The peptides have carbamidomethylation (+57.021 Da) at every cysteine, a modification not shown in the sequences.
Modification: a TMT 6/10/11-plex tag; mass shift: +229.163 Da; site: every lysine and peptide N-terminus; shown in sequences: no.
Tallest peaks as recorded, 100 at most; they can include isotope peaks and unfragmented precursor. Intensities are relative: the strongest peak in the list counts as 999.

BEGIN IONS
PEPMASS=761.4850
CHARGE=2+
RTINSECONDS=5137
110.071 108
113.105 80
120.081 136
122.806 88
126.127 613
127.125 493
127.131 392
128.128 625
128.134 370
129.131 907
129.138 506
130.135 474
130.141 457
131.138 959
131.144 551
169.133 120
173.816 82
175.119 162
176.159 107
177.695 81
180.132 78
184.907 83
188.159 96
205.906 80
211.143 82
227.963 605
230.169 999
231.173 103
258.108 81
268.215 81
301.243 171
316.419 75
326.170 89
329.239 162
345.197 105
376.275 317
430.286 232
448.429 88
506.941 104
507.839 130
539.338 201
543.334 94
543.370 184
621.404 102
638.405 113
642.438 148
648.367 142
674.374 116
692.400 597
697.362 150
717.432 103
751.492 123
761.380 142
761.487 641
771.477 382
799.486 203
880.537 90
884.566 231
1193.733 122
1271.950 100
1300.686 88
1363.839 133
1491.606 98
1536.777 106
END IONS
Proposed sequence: VTLVELVYK - 99%
Matched intensity: 68% | Protein: Transcription-associated protein 1 (Nipped-A, Q8I8U7) | Position in protein: 2504-2512 | Species: Drosophila melanogaster | Residues whose order the peaks leave open: none
Matched peaks: 126.127 [reporter ion], 127.125 [reporter ion], 127.131 [reporter ion], 128.128 [reporter ion], 128.134 [reporter ion], 129.131 [reporter ion], 129.138 [reporter ion], 130.135 [reporter ion], 130.141 [reporter ion], 131.138 [reporter ion], 131.144 [reporter ion], 230.169 [tag ion], 231.173 [tag ion iso1], 301.243 [a_1], 329.239 [b_1], 376.275 [y_1], 430.286 [b_2], 539.338 [y_2], 543.370 [b_3], 638.405 [y_3], 642.438 [b_4], 751.492 [y_4], 761.487 [p^2], 771.477 [b_5], 880.537 [y_5], 884.566 [b_6], 1193.733 [y_8]

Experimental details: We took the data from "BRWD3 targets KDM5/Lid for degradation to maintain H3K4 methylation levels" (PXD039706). The biological material was derived from Drosophila melanogaster. Peptides were produced with trypsin as the protease. Instrument used: Orbitrap Fusion. Fragmentation used: HCD.